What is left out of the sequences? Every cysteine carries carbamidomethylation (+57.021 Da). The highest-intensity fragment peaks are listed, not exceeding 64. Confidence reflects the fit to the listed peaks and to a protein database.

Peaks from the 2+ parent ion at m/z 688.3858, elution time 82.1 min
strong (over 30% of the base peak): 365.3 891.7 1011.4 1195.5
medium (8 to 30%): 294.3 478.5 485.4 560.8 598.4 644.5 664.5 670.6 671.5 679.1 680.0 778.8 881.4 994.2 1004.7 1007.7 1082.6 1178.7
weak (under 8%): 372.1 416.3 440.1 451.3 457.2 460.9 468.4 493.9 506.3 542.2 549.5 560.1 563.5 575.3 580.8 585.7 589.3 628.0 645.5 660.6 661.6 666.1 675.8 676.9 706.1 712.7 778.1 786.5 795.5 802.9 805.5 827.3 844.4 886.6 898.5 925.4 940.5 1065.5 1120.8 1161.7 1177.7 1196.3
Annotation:
294.3  y2 +IR[Label:13C(6)]
365.3  y3 +A
478.5  y4 +L
549.5  y5 +A
664.5  y6 +D
891.7  y8 +LN
1004.7  y9 +L
372.1  b4
485.4  b5 +L
598.4  b6 +L
898.5  b9 +NDA
1082.6  b11 +LA
468.4  b5-NH3
1065.5  b11-NH3
1177.7  b12-H2O
1178.7  b12-NH3
Peptide call: DAANLLNDALAIR[Label:13C(6)] [0.99]
Modified residues: a heavy SILAC label on R13; Formula: C52[13C]6H100N18O20; Precursor mass error: +0.6 ppm; Intensity explained: 36%; Protein's organism: Mus musculus; Precursor neutral mass: 1374.757 Da; Stretches of unproven order: D1-N4, I12-R13

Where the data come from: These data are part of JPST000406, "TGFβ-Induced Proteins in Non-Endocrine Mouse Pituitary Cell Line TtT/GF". Organism(s): Mus musculus. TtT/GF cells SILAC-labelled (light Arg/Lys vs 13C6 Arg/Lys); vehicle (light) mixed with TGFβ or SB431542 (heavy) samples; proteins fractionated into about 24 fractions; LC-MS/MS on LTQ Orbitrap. Proteolysis: trypsin. The spectra were recorded on LTQ Orbitrap. Fragment masses are of low resolution, good to about 0.5 m/z.